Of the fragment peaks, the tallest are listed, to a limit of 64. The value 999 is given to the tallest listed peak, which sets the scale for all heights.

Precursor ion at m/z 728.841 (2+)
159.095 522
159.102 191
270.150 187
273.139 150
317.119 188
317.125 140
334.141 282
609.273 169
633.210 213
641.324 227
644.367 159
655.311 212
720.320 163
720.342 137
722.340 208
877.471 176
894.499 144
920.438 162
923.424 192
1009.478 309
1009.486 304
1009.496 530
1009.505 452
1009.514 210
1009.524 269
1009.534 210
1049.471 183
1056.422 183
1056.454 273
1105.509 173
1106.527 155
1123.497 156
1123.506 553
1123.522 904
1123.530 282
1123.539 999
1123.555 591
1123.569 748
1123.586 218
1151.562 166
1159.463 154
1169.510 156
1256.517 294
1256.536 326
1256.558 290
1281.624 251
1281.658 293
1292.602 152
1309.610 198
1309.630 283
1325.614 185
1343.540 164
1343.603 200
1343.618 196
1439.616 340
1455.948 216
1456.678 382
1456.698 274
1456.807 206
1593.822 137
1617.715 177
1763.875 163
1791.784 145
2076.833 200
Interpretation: LSSLSRYSDNWE
Probability correct: 99%
Modifications: none | Calculated mass: 1455.6630 Da | Explained intensity: 29% | Backbone bonds with an ion: 8 of 11 | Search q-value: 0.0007 | Organism: Homo sapiens | Stretches of unproven order: S5-R6, Y7-D9
Annotation: 270.150 is b3-H2O, 334.141 is y2, 633.210 is y5-NH3, 644.367 is b6, 655.311 is b11++, 720.320 is precursor-NH3++, 1009.496 is b9, 1056.454 is y8, 1105.509 is b10-H2O, 1106.527 is b10-NH3, 1123.539 is b10, 1169.510 is y9, 1256.558 is y10, 1281.624 is a11, 1292.602 is b11-NH3, 1309.610 is b11, 1343.603 is y11, 1456.678 is precursor

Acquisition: The biological material was derived from Homo sapiens. Experimental condition: run type: fraction series; strain: IHW09084; material: HLA-homozygous B lymphoblastoid cells; medium: RPMI with 15% fetal bovine serum and sodium pyruvate; extract: HLA-DQ-bound peptides (SPVL3 antibody affinity eluate); fraction: RP-HPLC fraction 21. Note that the peptides were measured with no protease digestion. MS used: TripleTOF 5600.